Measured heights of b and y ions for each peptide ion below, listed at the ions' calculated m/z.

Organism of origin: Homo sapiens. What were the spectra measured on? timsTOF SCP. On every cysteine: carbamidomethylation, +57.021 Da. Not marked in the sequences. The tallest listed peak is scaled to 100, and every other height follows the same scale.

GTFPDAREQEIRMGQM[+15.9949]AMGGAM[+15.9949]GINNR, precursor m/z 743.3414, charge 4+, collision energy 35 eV
403.198=39 <b4>,403.205=51 <y3>,516.289=52 <y4>,518.737=79 <y10++>,573.310=72 <y5>,
589.262=50 <b6>,720.346=99 <y6>,745.363=74 <b7>,791.383=35 <y7>,858.910=76 <b15++>,
905.426=63 <y9>,920.426=25 <y17++>,932.427=100 <b16++>,967.946=70 <b17++>,1033.466=20 <b18++>,
1036.466=32 <y10>,1090.488=52 <b20++>

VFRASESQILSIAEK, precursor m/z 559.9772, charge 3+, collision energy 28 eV
347.193=62 <y3>,460.277=96 <y4>,509.769=100 <b9++>,547.309=62 <y5>,660.393=61 <y6>,
690.357=48 <b6>,773.477=73 <y7>,777.389=47 <b7>,905.448=32 <b8>,1018.532=61 <b9>

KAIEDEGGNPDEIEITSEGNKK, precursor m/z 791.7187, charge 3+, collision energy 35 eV
313.223=100 <b3>,438.743=72 <y8++>,442.266=31 <b4>,446.272=40 <y4>,457.714=45 <b9++>,
503.264=31 <y9++>,557.293=58 <b5>,563.754=36 <b11++>,575.315=53 <y5>,628.276=66 <b12++>,
662.347=51 <y6>,684.818=42 <b13++>,686.336=27 <b6>,730.367=65 <y13++>,749.339=38 <b14++>,
763.394=54 <y7>,787.389=86 <y14++>,800.378=39 <b8>,876.479=90 <y8>,908.932=25 <y17++>,
914.421=23 <b9>,1005.521=24 <y9>,1087.508=46 <y20++>,1118.605=39 <y10>,1123.027=58 <y21++>,
1126.501=24 <b11>,1255.544=42 <b12>